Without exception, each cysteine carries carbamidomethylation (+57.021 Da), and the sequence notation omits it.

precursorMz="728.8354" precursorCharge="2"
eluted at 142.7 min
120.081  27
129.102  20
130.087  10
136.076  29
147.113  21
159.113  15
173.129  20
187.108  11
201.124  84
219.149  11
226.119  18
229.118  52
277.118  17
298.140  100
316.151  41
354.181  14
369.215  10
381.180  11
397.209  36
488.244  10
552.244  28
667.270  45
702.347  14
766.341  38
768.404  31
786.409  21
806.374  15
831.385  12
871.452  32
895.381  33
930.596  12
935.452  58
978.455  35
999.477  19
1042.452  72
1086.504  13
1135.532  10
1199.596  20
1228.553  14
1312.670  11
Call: DLSVFEVDGNM(ox)SK
Posterior probability: 99%
Alternative assignments: none
Monoisotopic mass: 1455.6552 Da
Share of listed intensity explained: 68%
Species: Homo sapiens
Precursor neutral mass: 1455.656 Da
Residues the ladder does not order: D1-L2, G9-N10, M11-S12
Peaks accounted for: 298.140 = b3-H2O; 201.124 = a2; 1042.452 = y9; 229.118 = b2; 667.270 = y6; 316.151 = b3; 766.341 = y7; 397.209 = b4-H2O; 978.455 = y9-CH4SO; 895.381 = y8; 552.244 = y5; 120.081 = F immonium; 147.113 = y1; 129.102 = y1-H2O; 277.118 = int(FE); 159.113 = int(SV-CO); 1228.553 = y11; 702.347 = y7-CH4SO; 831.385 = y8-CH4SO; 381.180 = y3; 187.108 = int(SV); 488.244 = y5-CH4SO; 130.087 = y1-NH3

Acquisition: The sample was sourced from Homo sapiens. Sample conditions: strain: HEK293T; material: cells; method: Q Exactive, data-dependent MS/MS. The protease here was trypsin. Fragmentation by HCD.